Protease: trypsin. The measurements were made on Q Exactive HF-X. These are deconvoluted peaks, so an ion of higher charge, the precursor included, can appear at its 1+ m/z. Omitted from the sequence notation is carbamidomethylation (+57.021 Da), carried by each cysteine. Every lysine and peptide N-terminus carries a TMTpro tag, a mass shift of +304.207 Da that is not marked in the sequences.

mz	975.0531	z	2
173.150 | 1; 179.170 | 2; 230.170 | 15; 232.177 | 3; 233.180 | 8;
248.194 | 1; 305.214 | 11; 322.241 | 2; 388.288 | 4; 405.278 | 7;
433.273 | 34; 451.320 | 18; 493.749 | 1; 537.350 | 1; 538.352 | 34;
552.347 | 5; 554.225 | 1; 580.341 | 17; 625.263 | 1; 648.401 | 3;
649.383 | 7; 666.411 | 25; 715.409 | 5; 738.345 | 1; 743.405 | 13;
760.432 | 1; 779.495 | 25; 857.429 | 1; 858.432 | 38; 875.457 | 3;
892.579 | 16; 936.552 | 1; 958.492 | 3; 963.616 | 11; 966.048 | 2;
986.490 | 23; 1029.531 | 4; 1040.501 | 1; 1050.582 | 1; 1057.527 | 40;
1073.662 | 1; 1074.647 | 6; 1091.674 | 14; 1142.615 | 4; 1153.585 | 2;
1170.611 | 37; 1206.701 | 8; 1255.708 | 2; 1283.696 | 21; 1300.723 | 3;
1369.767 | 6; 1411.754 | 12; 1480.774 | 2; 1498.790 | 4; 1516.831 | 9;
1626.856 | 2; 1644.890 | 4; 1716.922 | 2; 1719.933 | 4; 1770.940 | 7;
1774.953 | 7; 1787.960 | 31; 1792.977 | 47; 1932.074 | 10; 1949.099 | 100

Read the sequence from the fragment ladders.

The neutral mass calculated from the precursor m/z 975.0531 and charge 2+ is 1948.092 Da.

y series, reading in from the C-terminus, initial value water plus a proton (19.018):
y1 451.320: +432.302 = K(+304.21)
y2 538.352: +87.032 = S
y3 666.411: +128.059 = Q
y4 779.495: +113.084 = L/I
y5 892.579: +113.084 = L/I
y6 963.616: +71.037 = A
y7 1091.674: +128.058 = Q
y8 1206.701: +115.027 = D
y9 1369.767: +163.066 = Y
y10 1516.831: +147.064 = F
End of the y ladder to MH+: 432.27 = Q with the terminal +304.21

b ladder from the N-terminus, baseline proton = 1.007:
b1 433.273: +432.266 = Q with the terminal +304.21
b2 580.341: +147.068 = F
b3 743.405: +163.064 = Y
b4 858.432: +115.027 = D
b5 986.490: +128.058 = Q
b6 1057.527: +71.037 = A
b7 1170.611: +113.084 = L/I
b8 1283.696: +113.085 = L/I
b9 1411.754: +128.058 = Q
b10 1498.790: +87.036 = S
The whole peptide (MH+ - H2O) lies 432.30 above the last b ion, matching K(+304.21)

The assignment is QFYDQALLQSK, and calculation gives its mass as 1948.092 Da. The mass differences alone cannot distinguish L from I.

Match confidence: 0.99
Peaks accounted for:
  305.214 tag ion
  405.278 a1
  433.273 b1
  451.320 y1
  538.352 y2
  552.347 a2
  554.225 FYDQ internal
  580.341 b2
  648.401 y3-18
  649.383 y3-17
  666.411 y3
  715.409 a3
  743.405 b3
  779.495 y4
  858.432 b4
  892.579 y5
  958.492 a5
  963.616 y6
  966.048 precursor-18^2
  986.490 b5
  1029.531 a6
  1040.501 b6-17
  1057.527 b6
  1073.662 y7-18
  1074.647 y7-17
  1091.674 y7
  1142.615 a7
  1153.585 b7-17
  1170.611 b7
  1206.701 y8
  1255.708 a8
  1283.696 b8
  1369.767 y9
  1411.754 b9
  1480.774 b10-18
  1498.790 b10
  1516.831 y10
  1949.099 precursor